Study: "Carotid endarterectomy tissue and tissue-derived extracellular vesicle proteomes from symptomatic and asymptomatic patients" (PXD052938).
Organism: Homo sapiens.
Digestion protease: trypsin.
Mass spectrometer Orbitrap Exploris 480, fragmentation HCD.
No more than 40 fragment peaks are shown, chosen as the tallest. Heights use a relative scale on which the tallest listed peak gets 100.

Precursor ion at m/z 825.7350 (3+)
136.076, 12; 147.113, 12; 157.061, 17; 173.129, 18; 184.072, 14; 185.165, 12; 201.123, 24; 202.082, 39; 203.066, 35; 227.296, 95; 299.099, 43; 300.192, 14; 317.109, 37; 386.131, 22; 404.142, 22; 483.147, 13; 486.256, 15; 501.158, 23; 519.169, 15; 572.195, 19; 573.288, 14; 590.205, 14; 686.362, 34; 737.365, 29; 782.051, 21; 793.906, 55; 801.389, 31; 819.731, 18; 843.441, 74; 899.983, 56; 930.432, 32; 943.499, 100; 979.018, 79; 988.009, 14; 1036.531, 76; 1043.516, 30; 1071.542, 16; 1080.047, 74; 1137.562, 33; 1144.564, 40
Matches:
1. GGSDSDASLVITDLTLEDYGRYK 0.99
Elemental formula: C106H167N27O41; Matched intensity: 85%; Backbone bonds with an ion: 15 of 22; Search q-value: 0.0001; Organism: Homo sapiens; Precursor neutral mass: 2474.183 Da
Annotated peaks: immonium Y = 136.08; y1 = 147.11; internal SL-CO = 173.13; b3-H2O = 184.07; internal SL = 201.12; b3 = 202.08; internal SD = 203.07; b4-H2O = 299.10; internal SLV = 300.19; b4 = 317.11; b5-H2O = 386.13; b5 = 404.14; b6-H2O = 501.16; b6 = 519.17; b7-H2O = 572.20; b7 = 590.21; y5 = 686.36; y12++ = 737.37; y13++ = 793.91; y6 = 801.39; precursor-H2O+++ = 819.73; y14++ = 843.44; y15++ = 899.98; y7 = 930.43; y16++ = 943.50; y17++ = 979.02; y18++ = 1036.53; y8 = 1043.52; y19-NH3++ = 1071.54; y19++ = 1080.05; y20++ = 1137.56; y9 = 1144.56